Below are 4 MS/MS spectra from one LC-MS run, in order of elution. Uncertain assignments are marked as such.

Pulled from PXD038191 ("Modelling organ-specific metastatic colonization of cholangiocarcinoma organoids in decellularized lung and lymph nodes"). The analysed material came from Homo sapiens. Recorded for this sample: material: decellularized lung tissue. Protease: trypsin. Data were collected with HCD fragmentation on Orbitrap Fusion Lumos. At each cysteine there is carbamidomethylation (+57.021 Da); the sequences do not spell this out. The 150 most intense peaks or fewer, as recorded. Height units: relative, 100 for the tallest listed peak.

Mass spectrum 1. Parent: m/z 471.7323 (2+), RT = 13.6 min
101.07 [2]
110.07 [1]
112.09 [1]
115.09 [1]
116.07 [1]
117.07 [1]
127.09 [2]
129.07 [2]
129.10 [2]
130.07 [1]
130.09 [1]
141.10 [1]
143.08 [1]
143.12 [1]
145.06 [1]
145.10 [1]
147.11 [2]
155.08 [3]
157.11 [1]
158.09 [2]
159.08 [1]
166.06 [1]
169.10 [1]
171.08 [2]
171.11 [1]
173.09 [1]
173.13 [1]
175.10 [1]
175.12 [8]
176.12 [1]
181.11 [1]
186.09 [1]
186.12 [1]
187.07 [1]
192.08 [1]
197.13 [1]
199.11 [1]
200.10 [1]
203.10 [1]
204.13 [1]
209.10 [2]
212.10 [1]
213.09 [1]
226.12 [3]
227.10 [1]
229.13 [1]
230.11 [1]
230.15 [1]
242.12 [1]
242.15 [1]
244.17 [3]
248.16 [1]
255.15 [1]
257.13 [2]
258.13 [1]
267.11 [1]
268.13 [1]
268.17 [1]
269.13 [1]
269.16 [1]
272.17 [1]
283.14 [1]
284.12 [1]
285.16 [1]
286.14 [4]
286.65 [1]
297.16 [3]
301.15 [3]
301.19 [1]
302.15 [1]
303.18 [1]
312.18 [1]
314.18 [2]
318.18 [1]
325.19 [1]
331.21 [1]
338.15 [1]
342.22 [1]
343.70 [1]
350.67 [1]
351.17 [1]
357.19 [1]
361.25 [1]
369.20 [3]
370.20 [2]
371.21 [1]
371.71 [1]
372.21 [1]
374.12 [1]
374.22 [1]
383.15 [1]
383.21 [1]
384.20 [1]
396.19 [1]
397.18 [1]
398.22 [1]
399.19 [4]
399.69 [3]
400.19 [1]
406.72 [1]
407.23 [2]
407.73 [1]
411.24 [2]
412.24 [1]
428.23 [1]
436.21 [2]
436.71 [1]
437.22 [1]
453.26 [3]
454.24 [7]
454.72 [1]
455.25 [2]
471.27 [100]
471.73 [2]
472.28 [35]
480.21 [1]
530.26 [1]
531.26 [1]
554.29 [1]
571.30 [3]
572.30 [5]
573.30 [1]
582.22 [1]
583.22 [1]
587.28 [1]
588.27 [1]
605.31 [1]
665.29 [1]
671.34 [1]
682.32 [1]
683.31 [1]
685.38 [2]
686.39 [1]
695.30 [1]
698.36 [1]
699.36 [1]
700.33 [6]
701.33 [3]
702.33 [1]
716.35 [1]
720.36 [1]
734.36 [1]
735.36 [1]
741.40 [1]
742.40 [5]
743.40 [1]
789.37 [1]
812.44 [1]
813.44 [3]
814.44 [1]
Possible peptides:
* AHEN(+0.98)EITK	0.85
Ions assigned: 110.07 is imm H | 129.10 is y1-H2O | 130.09 is y1-NH3 | 147.11 is y1 | 181.11 is a2 | 209.10 is b2 | 230.15 is y2-H2O | 248.16 is y2 | 338.15 is b3 | 361.25 is y3 | 436.21 is y7++ | 436.71 is y7++ M+1 | 437.22 is y7++ M+2 | 472.28 is y4-H2O | 582.22 is b5 | 583.22 is b5 M+1 | 605.31 is y5 | 695.30 is b6 | 716.35 is y6-H2O | 734.36 is y6 | 735.36 is y6 M+1

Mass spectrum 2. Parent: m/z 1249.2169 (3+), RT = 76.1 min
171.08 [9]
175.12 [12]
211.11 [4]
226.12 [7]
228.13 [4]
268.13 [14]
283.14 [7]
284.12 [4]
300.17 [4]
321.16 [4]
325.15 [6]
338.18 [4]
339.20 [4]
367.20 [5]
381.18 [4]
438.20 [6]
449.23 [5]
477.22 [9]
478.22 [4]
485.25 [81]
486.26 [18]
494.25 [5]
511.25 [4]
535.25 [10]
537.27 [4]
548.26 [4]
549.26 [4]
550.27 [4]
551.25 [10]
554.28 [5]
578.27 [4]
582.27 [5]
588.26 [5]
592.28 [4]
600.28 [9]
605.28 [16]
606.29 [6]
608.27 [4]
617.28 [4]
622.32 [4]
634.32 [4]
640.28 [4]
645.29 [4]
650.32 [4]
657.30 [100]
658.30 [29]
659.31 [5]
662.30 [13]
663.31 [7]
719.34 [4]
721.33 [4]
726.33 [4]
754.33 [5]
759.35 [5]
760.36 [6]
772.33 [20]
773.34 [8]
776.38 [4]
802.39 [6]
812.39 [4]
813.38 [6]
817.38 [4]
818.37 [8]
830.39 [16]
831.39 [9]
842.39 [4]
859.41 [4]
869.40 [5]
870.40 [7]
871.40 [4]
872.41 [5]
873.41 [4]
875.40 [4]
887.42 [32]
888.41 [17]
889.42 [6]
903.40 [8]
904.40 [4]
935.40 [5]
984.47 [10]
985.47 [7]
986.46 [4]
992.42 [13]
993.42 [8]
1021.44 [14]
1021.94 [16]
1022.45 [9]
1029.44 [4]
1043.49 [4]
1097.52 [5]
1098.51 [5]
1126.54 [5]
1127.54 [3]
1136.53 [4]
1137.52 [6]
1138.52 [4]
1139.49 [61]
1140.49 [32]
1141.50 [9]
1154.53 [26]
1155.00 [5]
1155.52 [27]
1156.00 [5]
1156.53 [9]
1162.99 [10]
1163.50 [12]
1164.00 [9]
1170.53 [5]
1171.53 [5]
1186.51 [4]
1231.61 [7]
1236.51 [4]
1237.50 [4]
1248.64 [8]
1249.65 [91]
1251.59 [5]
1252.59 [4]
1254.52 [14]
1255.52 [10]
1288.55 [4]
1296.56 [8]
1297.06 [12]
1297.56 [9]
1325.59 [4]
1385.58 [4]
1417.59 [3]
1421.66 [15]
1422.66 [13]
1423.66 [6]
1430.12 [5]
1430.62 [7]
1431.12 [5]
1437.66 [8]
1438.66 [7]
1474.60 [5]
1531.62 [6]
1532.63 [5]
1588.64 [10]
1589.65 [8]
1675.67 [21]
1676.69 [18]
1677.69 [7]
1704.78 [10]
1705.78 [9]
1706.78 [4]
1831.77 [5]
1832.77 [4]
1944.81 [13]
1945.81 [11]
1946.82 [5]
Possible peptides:
* GPQGHQGPAGPP(+15.99)GPP(+15.99)GP(+15.99)P(+15.99)GPP(+15.99)GVSGGGYDFGYDGDFYR	0.65
* GPQGHQGPAGPP(+15.99)GP(+15.99)P(+15.99)GPP(+15.99)GPP(+15.99)GVSGGGYDFGYDGDFYR	0.05
Too few site-determining ions to place the modification firmly.
Ions assigned for the first candidate: 171.08 is internal P(+15.99)G | 175.12 is y1 | 211.11 is internal PP(+15.99) | 226.12 is internal PQ | 268.13 is internal GPP(+15.99) | 283.14 is b3 | 284.12 is internal P(+15.99)GP(+15.99) | 321.16 is y2-NH3 | 325.15 is internal GPP(+15.99)G | 338.18 is y2 | 367.20 is internal PP(+15.99)GV | 381.18 is internal P(+15.99)GPP(+15.99) | 438.20 is internal P(+15.99)GPP(+15.99)G | 449.23 is a5 | 477.22 is b5 | 478.22 is b5 M+1 | 485.25 is y3 | 486.26 is y3 M+1 | 535.25 is internal PP(+15.99)GPP(+15.99)G | 548.26 is internal PQGHQ | 551.25 is internal P(+15.99)GPP(+15.99)GP(+15.99) | 582.27 is y4-H2O | 588.26 is b6-NH3 | 600.28 is y4 | 605.28 is b6 | 606.29 is b6 M+1 | 640.28 is y5-NH3 | 657.30 is y5 | 658.30 is y5 M+1 | 659.31 is y5 M+2 | 662.30 is b7 | 663.31 is b7 M+1 | 754.33 is y6-H2O | 759.35 is b8 | 772.33 is y6 | 773.34 is y6 M+1 | 812.39 is b9-H2O | 813.38 is b9-NH3 | 830.39 is b9 | 831.39 is b9 M+1 | 869.40 is b10-H2O | 870.40 is b10-NH3 | 871.40 is b10-NH3 M+1 | 887.42 is b10 | 888.41 is b10 M+1 | 889.42 is b10 M+2 | 935.40 is y7 | 984.47 is b11 | 985.47 is b11 M+1 | 986.46 is b11 M+2 | 992.42 is y8 | 993.42 is y8 M+1 | 1021.44 is y19++ | 1021.94 is y19++ M+1 | 1022.45 is y19++ M+2 | 1097.52 is b12 | 1126.54 is a13 | 1127.54 is a13 M+1 | 1136.53 is b26++ | 1137.52 is b13-NH3 | 1138.52 is b13-NH3 M+1 | 1139.49 is y9 | 1140.49 is y9 M+1 | 1141.50 is y9 M+2 | 1154.53 is b13 | 1162.99 is y22++ | 1163.50 is y22++ M+1 | 1164.00 is y22++ M+2 | 1251.59 is b14 | 1252.59 is b14 M+1 | 1254.52 is y10 | 1255.52 is y10 M+1 | 1296.56 is y25++ | 1297.06 is y25++ M+1 | 1297.56 is y25++ M+2 | 1417.59 is y11 | 1421.66 is b16 | 1422.66 is b16 M+1 | 1423.66 is b16 M+2 | 1430.12 is y28++ | 1430.62 is y28++ M+1 | 1431.12 is y28++ M+2 | 1474.60 is y12 | 1531.62 is y13 | 1532.63 is y13 M+1 | 1588.64 is y14 | 1589.65 is y14 M+1 | 1675.67 is y15 | 1676.69 is y15 M+1 | 1677.69 is y15 M+2 | 1704.78 is b19 | 1705.78 is b19 M+1 | 1706.78 is b19 M+2 | 1831.77 is y17 | 1832.77 is y17 M+1 | 1944.81 is y18 | 1945.81 is y18 M+1 | 1946.82 is y18 M+2

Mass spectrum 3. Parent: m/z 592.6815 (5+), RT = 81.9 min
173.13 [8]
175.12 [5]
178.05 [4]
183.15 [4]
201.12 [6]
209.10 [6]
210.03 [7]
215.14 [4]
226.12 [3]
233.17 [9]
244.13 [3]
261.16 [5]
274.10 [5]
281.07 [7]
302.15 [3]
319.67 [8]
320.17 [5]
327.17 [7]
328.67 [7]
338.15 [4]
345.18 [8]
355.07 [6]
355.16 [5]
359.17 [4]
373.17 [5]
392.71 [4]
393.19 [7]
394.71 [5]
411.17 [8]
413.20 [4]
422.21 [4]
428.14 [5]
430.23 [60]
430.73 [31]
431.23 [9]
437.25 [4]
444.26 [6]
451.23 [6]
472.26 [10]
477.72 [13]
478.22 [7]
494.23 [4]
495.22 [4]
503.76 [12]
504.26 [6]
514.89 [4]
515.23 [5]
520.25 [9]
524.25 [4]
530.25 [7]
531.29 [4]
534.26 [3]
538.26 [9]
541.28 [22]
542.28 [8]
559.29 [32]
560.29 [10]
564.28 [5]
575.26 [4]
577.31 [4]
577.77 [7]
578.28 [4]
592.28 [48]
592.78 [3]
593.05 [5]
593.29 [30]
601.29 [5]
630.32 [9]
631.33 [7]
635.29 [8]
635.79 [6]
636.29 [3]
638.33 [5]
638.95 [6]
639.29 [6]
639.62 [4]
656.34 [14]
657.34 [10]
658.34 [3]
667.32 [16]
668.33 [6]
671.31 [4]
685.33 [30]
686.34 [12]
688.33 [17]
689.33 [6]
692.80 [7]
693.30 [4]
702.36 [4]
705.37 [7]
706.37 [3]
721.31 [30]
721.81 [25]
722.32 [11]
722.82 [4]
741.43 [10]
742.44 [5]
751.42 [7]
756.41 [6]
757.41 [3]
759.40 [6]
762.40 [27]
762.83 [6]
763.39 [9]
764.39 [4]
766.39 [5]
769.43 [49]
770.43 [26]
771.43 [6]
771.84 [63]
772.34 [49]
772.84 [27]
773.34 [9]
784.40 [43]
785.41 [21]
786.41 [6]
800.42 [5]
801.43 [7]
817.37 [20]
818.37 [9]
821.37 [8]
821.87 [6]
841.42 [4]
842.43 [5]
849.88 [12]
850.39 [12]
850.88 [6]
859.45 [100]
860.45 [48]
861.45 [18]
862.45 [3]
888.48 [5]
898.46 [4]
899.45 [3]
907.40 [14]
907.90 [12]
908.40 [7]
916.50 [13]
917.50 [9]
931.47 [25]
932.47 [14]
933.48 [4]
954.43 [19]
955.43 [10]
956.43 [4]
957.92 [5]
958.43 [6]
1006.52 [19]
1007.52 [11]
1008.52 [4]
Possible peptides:
* HAELSFVFLTDGVTGN(+0.98)DSLHESAHSMR via the M+1 peak	0.90
Ions assigned: 175.12 is y1 | 209.10 is b2 | 226.12 is b4++ | 274.10 is internal TDG | 338.15 is b3 | 373.17 is internal TDGV | 392.71 is b7++ | 393.19 is y3 | 451.23 is b4 | 477.72 is y8++ | 478.22 is y8++ M+1 | 514.89 is y14+++ | 515.23 is y14+++ M+1 | 520.25 is b5-H2O | 530.25 is y4 | 534.26 is y9++ | 538.26 is b5 | 577.77 is y10++ | 578.28 is y10++ M+1 | 601.29 is y5 | 635.29 is y11++ | 635.79 is y11++ M+1 | 636.29 is y11++ M+2 | 638.95 is y18+++ | 657.34 is a6 | 658.34 is a6 M+1 | 667.32 is b6-H2O | 668.33 is b6-H2O M+1 | 685.33 is b6 | 686.34 is b6 M+1 | 692.80 is y12++ | 693.30 is y12++ M+1 | 721.31 is y13++ | 721.81 is y13++ M+1 | 722.32 is y13++ M+2 | 722.82 is y13++ M+3 | 756.41 is a7 | 757.41 is a7 M+1 | 762.83 is y14-H2O++ | 766.39 is b7-H2O | 771.84 is y14++ | 772.34 is y14++ M+1 | 772.84 is y14++ M+2 | 773.34 is y14++ M+3 | 784.40 is b7 | 785.41 is b7 M+1 | 786.41 is b7 M+2 | 817.37 is y7 | 818.37 is y7 M+1 | 821.37 is y15++ | 821.87 is y15++ M+1 | 849.88 is y16++ | 850.39 is y16++ M+1 | 850.88 is y16++ M+2 | 907.40 is y17++ | 907.90 is y17++ M+1 | 908.40 is y17++ M+2 | 931.47 is b8 | 932.47 is b8 M+1 | 933.48 is b8 M+2 | 954.43 is y8 | 955.43 is y8 M+1 | 956.43 is y8 M+2 | 957.92 is y18++ | 958.43 is y18++ M+1

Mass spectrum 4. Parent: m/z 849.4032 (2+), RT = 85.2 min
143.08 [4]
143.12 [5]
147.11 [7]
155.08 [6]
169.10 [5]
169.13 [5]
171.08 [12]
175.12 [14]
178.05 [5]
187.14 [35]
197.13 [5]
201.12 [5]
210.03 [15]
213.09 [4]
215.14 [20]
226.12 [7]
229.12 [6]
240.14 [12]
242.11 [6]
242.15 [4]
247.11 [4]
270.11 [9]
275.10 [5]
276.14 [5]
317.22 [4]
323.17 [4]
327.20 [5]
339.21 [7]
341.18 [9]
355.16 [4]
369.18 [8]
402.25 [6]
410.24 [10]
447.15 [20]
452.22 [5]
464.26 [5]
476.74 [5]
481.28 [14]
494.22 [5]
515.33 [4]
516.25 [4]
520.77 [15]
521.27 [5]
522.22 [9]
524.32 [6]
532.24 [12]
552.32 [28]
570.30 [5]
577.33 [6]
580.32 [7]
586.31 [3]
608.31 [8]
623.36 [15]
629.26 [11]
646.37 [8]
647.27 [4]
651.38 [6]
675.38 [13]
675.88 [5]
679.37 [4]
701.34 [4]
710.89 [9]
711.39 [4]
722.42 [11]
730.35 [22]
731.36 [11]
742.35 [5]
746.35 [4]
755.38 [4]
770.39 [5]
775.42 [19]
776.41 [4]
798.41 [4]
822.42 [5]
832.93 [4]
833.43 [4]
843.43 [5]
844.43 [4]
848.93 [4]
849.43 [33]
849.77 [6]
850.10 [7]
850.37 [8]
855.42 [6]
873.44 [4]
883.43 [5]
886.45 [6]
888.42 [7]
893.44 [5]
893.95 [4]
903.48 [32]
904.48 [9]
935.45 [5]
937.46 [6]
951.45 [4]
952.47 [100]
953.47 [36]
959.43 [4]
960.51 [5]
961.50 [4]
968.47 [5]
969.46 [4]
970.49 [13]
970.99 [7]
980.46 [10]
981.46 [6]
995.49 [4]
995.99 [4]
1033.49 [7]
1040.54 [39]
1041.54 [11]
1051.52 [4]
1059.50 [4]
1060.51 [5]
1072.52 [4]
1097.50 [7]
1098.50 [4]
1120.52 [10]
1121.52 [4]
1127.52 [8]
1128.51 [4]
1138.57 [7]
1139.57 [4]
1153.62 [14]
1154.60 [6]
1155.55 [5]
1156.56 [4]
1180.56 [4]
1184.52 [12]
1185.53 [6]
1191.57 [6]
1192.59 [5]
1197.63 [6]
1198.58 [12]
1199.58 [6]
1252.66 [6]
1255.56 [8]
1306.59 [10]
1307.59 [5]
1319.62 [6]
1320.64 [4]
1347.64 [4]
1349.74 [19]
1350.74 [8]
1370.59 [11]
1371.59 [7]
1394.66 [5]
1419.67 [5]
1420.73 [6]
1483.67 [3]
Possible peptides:
* TLLN(+0.98)ASCDNMLM(+15.99)GIK	0.85
Ions assigned: 147.11 is y1 | 187.14 is a2 | 197.13 is b2-H2O | 215.14 is b2 | 317.22 is y3 | 464.26 is y4 | 577.33 is y5 | 742.35 is y13++ | 822.42 is y7 | 937.46 is y8 | 1033.49 is y9-CH4SO | 1097.50 is y9 | 1098.50 is y9 M+1 | 1120.52 is y10-CH4SO | 1121.52 is y10-CH4SO M+1 | 1184.52 is y10 | 1185.53 is y10 M+1 | 1191.57 is y11-CH4SO | 1255.56 is y11 | 1306.59 is y12-CH4SO | 1307.59 is y12-CH4SO M+1 | 1370.59 is y12 | 1371.59 is y12 M+1 | 1419.67 is y13-CH4SO | 1483.67 is y13